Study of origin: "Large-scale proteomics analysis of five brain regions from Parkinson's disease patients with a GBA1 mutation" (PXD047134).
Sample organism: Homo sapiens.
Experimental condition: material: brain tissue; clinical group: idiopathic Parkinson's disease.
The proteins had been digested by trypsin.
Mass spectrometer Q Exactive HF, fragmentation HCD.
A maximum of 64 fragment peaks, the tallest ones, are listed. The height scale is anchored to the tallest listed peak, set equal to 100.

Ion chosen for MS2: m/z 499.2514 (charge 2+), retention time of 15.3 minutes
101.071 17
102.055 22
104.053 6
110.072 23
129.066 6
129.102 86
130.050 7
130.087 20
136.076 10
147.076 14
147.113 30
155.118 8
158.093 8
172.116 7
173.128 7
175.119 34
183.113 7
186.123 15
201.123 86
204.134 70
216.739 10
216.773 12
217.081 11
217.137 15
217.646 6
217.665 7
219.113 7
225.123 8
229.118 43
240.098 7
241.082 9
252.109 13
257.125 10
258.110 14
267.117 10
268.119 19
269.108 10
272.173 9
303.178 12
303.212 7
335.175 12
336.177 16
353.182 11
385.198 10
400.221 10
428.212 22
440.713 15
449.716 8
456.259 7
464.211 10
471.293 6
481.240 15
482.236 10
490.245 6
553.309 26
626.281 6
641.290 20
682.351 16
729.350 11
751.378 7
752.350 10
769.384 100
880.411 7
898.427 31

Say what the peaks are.
y6 (769.384); y1-H2O (129.102); a2 (201.123); b2 (229.118); y7 (898.427); y1 (147.113); y4 (553.309); imm E (102.055); y1-NH3 (130.087); y5 (682.351); y7-H2O++ (440.713); imm Y (136.076); y6++ (385.198); y6-NH3 (752.350); y7++ (449.716); y2 (303.212); y7-H2O (880.411); y6-H2O (751.378); parent-H2O++ (490.245)

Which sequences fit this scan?
VESESYRK
Confidence: confident